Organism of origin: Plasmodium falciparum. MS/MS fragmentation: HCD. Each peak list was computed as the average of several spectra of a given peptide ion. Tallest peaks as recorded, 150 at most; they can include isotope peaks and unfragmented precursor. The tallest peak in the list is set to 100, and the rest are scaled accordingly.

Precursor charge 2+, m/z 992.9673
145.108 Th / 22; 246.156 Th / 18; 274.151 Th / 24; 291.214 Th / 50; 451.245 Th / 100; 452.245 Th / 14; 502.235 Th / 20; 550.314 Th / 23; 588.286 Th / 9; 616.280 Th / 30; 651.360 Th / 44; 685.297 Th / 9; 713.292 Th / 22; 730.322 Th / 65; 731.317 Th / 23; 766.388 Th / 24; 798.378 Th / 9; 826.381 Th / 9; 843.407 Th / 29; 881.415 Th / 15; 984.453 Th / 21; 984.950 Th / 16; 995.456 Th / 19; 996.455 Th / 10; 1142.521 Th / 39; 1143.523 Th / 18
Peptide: (itraq4)-ENNNNIFNDDTVC(cam)K(itraq4)
Assignment confidence: 99%
Modifications: an iTRAQ 4-plex tag on the N-terminus, carbamidomethylation on C13 and an iTRAQ 4-plex tag on K14
Molecular formula: C76[13C]6H129N23[15N]2O30S
Backbone bonds with an ion: 12 of 13
Residues whose order the peaks leave open: none
Labelled peaks:
| m/z | ion |
|---|---|
| 291.214 | y1 |
| 451.245 | y2 |
| 550.314 | y3 |
| 651.360 | y4 |
| 766.388 | y5 |
| 881.415 | y6 |
| 995.456 | y7 |
| 1142.521 | y8 |
| 274.151 | b1 |
| 502.235 | b3 |
| 616.280 | b4 |
| 730.322 | b5 |
| 843.407 | b6 |
| 713.292 | b5-NH3 |
| 826.381 | b6-NH3 |
| 246.156 | a1 |
| 588.286 | a4 |
| 984.453 | p-NH3++ |
| 145.108 | cleaved tag |
| 452.245 | y2 isotope |
| 731.317 | b5 isotope |
| 984.950 | p-NH3++ isotope |
| 996.455 | y7 isotope |
| 1143.523 | y8 isotope |